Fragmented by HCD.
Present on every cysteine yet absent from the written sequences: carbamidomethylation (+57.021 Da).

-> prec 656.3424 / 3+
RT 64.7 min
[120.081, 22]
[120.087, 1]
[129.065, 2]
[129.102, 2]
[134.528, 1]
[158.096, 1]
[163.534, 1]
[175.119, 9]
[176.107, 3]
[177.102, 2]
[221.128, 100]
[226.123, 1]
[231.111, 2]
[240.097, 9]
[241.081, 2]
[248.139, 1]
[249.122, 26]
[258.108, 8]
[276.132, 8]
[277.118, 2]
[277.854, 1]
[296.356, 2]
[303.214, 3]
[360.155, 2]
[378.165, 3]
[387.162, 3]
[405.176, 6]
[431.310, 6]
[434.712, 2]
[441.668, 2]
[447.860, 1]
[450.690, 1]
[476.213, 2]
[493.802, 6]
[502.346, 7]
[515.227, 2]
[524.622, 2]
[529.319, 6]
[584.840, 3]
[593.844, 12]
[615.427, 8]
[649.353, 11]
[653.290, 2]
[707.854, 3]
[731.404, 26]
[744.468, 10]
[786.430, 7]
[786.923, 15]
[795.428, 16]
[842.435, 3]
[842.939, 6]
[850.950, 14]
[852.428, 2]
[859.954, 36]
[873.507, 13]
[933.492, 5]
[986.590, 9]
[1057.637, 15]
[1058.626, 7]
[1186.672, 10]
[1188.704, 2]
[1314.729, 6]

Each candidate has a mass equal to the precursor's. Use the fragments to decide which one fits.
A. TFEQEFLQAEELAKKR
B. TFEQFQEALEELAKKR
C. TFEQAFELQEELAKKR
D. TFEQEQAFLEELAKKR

TFEQFQEALEELAKKR (B). For the b and y ions, the match counts are 13 for A, 21 for B, 13 for C and 15 for D.

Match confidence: 99%
Assigned peaks:
175.119  y1
303.214  y2
431.310  y3
502.346  y4
615.427  y5
744.468  y6
873.507  y7
986.590  y8
493.802  y8²⁺
1057.637  y9
529.319  y9²⁺
1186.672  y10
593.844  y10²⁺
1314.729  y11
731.404  y12²⁺
795.428  y13²⁺
859.954  y14²⁺
933.492  y15²⁺
249.122  b2
378.165  b3
653.290  b5
584.840  y10-H2O²⁺
649.353  y11-NH3²⁺
786.430  y13-H2O²⁺
786.923  y13-NH3²⁺
850.950  y14-H2O²⁺
231.111  b2-H2O
360.155  b3-H2O
221.128  a2
240.097  int(EQ-H2O)
248.139  int(QF-CO)
258.108  int(EQ)
276.132  int(QF)
277.118  int(FE)
387.162  int(FEQ-H2O)
405.176  int(FEQ)
476.213  int(FQEA)
120.081  imm F